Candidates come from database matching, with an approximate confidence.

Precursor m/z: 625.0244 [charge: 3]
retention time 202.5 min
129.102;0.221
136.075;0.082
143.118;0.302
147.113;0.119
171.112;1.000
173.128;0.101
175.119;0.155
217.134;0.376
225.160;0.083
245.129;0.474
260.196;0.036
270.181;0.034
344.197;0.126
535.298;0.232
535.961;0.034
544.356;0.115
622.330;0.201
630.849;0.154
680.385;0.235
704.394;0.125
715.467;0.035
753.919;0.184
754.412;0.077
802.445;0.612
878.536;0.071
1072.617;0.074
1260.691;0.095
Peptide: VAVPFVSTGHYSLLAALK (confident)
Formula: C89H141N21O23
Precursor mass error: +0.2 ppm
Explained intensity: 83%
Bonds covered: 10 of 17
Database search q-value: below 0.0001
From protein: Taurine ABC transporter periplasmic binding subunit (tauA, Q88RA0)
Residues: 127-144
Taxon: Pseudomonas putida
Matched peaks: y1-H2O+ = 129.10, imm Y = 136.08, a2+ = 143.12, y1+ = 147.11, b2+ = 171.11, internal PF-CO = 217.13, internal PF = 245.13, y2+ = 260.20, b3+ = 270.18, internal VPF = 344.20, y15+++ = 535.30, y12++ = 630.85, y13++ = 680.39, y7+ = 715.47, y14++ = 753.92, y15++ = 802.45, y8+ = 878.54, y10+ = 1072.62, y12+ = 1260.69

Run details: Species of origin: Pseudomonas putida KT2440. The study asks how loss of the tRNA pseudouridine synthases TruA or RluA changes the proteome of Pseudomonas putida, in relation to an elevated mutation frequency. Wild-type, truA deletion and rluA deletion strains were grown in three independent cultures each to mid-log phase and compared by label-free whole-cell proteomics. Recorded for this sample: strain: PaW85 (KT2440 isogenic); material: whole cells; genotype: rluA deletion; medium: M9 glucose + casamino acids; time: mid-log phase. Proteins were subjected to digestion with trypsin. Data acquired on LTQ Orbitrap XL.